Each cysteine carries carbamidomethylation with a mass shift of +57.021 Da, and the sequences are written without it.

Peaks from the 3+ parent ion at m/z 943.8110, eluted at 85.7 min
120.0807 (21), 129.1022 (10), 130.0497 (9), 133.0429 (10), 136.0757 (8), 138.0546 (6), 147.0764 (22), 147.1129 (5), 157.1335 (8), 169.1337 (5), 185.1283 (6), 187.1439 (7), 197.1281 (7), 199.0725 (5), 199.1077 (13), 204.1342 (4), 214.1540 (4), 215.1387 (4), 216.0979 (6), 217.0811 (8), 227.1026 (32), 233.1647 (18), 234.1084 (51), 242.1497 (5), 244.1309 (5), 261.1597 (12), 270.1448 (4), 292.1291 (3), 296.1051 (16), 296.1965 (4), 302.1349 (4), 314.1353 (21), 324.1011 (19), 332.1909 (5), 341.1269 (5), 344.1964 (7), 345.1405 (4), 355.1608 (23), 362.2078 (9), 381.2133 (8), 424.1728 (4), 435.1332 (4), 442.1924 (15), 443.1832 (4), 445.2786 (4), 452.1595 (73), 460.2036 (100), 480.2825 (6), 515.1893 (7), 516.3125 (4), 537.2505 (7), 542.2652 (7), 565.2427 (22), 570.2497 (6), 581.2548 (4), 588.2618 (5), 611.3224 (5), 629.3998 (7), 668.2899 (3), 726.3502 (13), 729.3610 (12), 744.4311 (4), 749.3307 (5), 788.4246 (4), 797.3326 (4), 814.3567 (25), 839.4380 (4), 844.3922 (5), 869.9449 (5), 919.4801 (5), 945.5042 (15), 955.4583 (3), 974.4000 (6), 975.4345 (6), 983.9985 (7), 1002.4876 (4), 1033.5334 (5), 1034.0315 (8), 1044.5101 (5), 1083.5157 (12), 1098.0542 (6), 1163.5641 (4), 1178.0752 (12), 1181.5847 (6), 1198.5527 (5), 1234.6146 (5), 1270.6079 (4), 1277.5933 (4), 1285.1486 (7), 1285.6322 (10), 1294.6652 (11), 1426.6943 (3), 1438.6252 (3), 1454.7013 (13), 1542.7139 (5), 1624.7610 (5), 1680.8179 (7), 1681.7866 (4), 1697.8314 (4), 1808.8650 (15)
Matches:
  FLTLCEVEVYGYRAPTGEN(deam)LALQGK (almost certain, 98%)
Chemical formula: C127H197N31O40S
Mass error: +2.0 ppm
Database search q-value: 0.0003
Residues the ladder does not order: F1-L2, Y10-E18
Assigned peaks: y1 147.1129 | y2 204.1342 | y3 332.1909 | y4 445.2786 | y5 516.3125 | y6 629.3998 | y7 744.4311 | y16++ 869.9449 | y17++ 919.4801 | y18++ 983.9985 | y19++ 1033.5334 | y20++ 1098.0542 | y21++ 1178.0752 | y22++ 1234.6146 | y23++ 1285.1486 | b2 261.1597 | b3 362.2078 | y1-H2O 129.1022 | b3-H2O 344.1964 | a2 233.1647 | imm(F) 120.0807 | imm(C(cam)) 133.0429 | imm(Y) 136.0757 | y19++ isotope 1034.0315

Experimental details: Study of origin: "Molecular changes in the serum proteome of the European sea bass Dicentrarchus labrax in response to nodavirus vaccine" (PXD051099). Derived from Dicentrarchus labrax. Recorded for this sample: material: blood serum. Proteins were cut into peptides with trypsin. Spectra from Orbitrap Exploris 480.